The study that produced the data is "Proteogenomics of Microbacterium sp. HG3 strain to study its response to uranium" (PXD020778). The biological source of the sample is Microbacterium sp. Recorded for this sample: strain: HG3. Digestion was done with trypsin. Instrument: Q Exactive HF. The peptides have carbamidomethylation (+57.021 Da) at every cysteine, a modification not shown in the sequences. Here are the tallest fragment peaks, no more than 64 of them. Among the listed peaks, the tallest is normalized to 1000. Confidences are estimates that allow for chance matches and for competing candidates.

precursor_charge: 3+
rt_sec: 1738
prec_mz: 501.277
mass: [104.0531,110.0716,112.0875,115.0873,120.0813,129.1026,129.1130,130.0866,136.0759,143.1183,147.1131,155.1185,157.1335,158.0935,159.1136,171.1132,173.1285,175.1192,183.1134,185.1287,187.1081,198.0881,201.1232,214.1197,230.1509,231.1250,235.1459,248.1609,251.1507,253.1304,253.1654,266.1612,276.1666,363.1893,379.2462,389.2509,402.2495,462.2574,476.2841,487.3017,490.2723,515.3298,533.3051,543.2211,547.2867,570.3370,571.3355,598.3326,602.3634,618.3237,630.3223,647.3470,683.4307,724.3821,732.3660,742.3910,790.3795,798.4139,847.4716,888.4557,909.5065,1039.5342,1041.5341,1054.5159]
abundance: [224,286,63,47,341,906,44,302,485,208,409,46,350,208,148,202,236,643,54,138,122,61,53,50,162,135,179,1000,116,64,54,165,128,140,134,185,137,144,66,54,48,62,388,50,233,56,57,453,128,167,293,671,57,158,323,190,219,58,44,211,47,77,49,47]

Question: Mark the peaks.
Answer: 110.0716 is H immonium, 112.0875 is R-17 immonium, 120.0813 is F immonium, 129.1130 is R immonium, 158.0935 is y1-17, 175.1192 is y1, 266.1612 is b2, 276.1666 is y2, 363.1893 is b6-17^2, 379.2462 is b3, 389.2509 is y3, 476.2841 is y4, 533.3051 is y5, 630.3223 is y6-17, 647.3470 is y6, 724.3821 is b6-18, 742.3910 is b6, 847.4716 is y8

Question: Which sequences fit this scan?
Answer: KHIFESINGSLTR
ID confidence: secure
Other contenders: none found

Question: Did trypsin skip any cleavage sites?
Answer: Uncut after K1; total 1.

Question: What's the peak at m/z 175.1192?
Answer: The identity of the m/z 175.1192 peak is y1: the last residue (R), charge 1+.